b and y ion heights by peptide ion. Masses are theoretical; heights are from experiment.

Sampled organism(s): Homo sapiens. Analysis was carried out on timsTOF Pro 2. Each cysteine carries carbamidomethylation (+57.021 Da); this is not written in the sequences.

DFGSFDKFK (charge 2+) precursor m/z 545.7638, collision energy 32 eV
pk 828.425 100 "y7" / pk 320.124 57 "b3" / pk 771.404 46 "y6" / pk 294.181 40 "y2" / pk 975.493 35 "y8" / pk 554.225 33 "b5" / pk 684.372 33 "y5" / pk 944.415 31 "b8" / pk 537.303 29 "y4" / pk 797.346 29 "b7" /
pk 422.276 27 "y3" / pk 407.156 19 "b4"

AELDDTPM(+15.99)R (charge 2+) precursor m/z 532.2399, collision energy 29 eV
pk 750.309 100 "y6" / pk 645.273 99 "b6" / pk 635.282 86 "y5" / pk 520.255 73 "y4" / pk 419.207 64 "y3" / pk 429.198 50 "b4" / pk 863.393 47 "y7" / pk 889.361 39 "b8" / pk 992.435 35 "y8"

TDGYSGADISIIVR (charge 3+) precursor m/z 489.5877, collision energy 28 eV
pk 587.388 100 "y5" / pk 880.368 37 "b9" / pk 500.355 35 "y4" / pk 967.400 29 "b10"

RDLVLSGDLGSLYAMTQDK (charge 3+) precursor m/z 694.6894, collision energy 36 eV
pk 613.841 100 "b12^2" / pk 491.246 98 "y4" / pk 622.286 94 "y5" / pk 695.372 92 "b13^2" / pk 1056.503 80 "y9" / pk 1113.525 77 "y10" / pk 856.387 75 "y7" / pk 969.536 62 "b9" / pk 597.372 61 "b5" / pk 693.324 60 "y6" /
pk 856.452 59 "b8" / pk 741.425 58 "b7" / pk 1226.674 55 "b12" / pk 969.471 52 "y8" / pk 1113.590 40 "b11"

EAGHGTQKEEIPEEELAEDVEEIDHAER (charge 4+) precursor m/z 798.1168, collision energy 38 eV
pk 703.831 100 "b13^2" / pk 889.416 78 "b16^2" / pk 370.688 66 "y6^2" / pk 1061.992 56 "y18^2" / pk 469.720 53 "b9^2" / pk 627.284 51 "y5" / pk 435.209 51 "y7^2" / pk 534.241 49 "b10^2" / pk 832.874 48 "b15^2" / pk 763.360 45 "y13^2" /
pk 956.924 44 "y16^2" / pk 809.390 44 "b8" / pk 827.881 42 "y14^2" / pk 869.411 39 "y7" / pk 681.295 38 "b7" / pk 706.818 38 "y12^2" / pk 639.310 35 "b12^2" / pk 499.731 34 "y8^2" / pk 1161.024 32 "b21^2" / pk 998.454 31 "y8" /
pk 1212.549 29 "y10" / pk 590.783 29 "b11^2" / pk 938.433 29 "b9" / pk 1005.450 28 "y17^2" / pk 512.258 28 "y4" / pk 1191.035 27 "y20^2" / pk 1096.503 24 "b20^2" / pk 740.369 20 "y6" / pk 1097.522 20 "y9" / pk 1180.559 19 "b11" /
pk 1341.592 18 "y11" / pk 671.299 18 "y11^2" / pk 1067.475 8 "b10"

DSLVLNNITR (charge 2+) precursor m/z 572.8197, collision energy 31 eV
pk 617.337 100 "y5" / pk 730.421 97 "y6" / pk 415.219 67 "b4" / pk 316.150 62 "b3" / pk 276.167 57 "y2" / pk 503.294 47 "y4" / pk 829.489 43 "y7" / pk 389.251 42 "y3" / pk 642.346 25 "b6" / pk 869.473 23 "b8" /
pk 942.573 21 "y8"

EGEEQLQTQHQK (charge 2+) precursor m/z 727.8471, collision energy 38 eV
pk 412.230 100 "y3" / pk 686.299 88 "b6" / pk 316.114 83 "b3" / pk 573.215 67 "b5" / pk 445.157 63 "b4" / pk 1010.538 62 "y8" / pk 540.289 60 "y4" / pk 882.479 59 "y7" / pk 1043.464 52 "b9" / pk 641.337 48 "y5" /
pk 1308.582 41 "b11" / pk 1139.580 38 "y9" / pk 1180.523 38 "b10" / pk 915.405 34 "b8" / pk 769.395 32 "y6" / pk 814.358 30 "b7"

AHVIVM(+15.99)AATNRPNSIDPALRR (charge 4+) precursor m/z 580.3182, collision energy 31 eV
pk 306.701 100 "y5^2" / pk 612.394 70 "y5" / pk 515.341 66 "y4" / pk 308.172 51 "b3" / pk 738.397 50 "b7" / pk 209.103 47 "b2" / pk 902.462 45 "b17^2" / pk 853.936 43 "b16^2" / pk 899.971 42 "y16^2" / pk 520.324 36 "b5"

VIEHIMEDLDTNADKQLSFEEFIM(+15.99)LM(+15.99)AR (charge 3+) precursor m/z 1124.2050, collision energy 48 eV
pk 887.947 100 "y14^2" / pk 1446.677 97 "y24^2" / pk 1390.135 94 "y23^2" / pk 1195.566 94 "b10" / pk 983.483 91 "b17^2" / pk 1202.580 91 "y20^2" / pk 1260.093 89 "y21^2" / pk 1518.733 86 "y12" / pk 479.261 80 "b4" / pk 592.345 78 "b5" /
pk 1146.038 78 "y19^2" / pk 1165.054 75 "b20^2" / pk 967.455 64 "b8" / pk 1318.617 56 "y10" / pk 1579.728 53 "y26^2" / pk 1042.506 47 "y8" / pk 852.428 39 "b7"

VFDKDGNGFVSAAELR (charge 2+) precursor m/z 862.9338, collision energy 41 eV
pk 949.510 100 "y9" / pk 646.352 88 "y6" / pk 605.293 86 "b5" / pk 1235.601 75 "y12" / pk 490.266 70 "b4" / pk 1120.575 68 "y11" / pk 745.420 66 "y7" / pk 488.283 59 "y4" / pk 892.489 58 "y8" / pk 776.357 49 "b7" /
pk 980.447 39 "b9" / pk 1079.516 38 "b10" / pk 1363.696 30 "y13"

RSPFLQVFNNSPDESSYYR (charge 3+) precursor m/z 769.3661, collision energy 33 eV
pk 488.274 100 "b8^2" / pk 1290.659 79 "b11" / pk 1075.495 66 "y18^2" / pk 602.317 65 "b10^2" / pk 919.379 60 "y7" / pk 1089.584 60 "b9" / pk 1016.432 58 "y8" / pk 645.833 56 "b11^2" / pk 975.541 45 "b8" / pk 828.473 26 "b7" /
pk 1103.464 23 "y9"

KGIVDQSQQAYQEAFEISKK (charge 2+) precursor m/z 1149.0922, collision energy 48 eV
pk 1079.573 100 "y9" / pk 984.511 84 "b9" / pk 1055.548 42 "b10" / pk 513.303 35 "b5" / pk 822.472 32 "y7"

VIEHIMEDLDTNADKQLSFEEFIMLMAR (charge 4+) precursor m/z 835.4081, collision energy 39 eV
pk 490.281 100 "y4" / pk 621.321 92 "y5" / pk 1303.110 85 "b22^2" / pk 929.466 79 "y15^2" / pk 734.405 63 "y6" / pk 1100.533 61 "b19^2" / pk 1010.516 60 "y8" / pk 1080.539 57 "b9" / pk 598.287 57 "b10^2" / pk 967.455 53 "b8" /
pk 1229.576 50 "b21^2" / pk 723.386 45 "b6" / pk 1139.559 23 "y9"

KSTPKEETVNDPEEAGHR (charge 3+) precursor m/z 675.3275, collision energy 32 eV
pk 398.191 100 "y7^2" / pk 512.726 93 "y9^2" / pk 615.304 67 "b11^2" / pk 795.374 54 "y7" / pk 569.279 48 "y5" / pk 1024.444 43 "y9" / pk 542.330 7 "b5"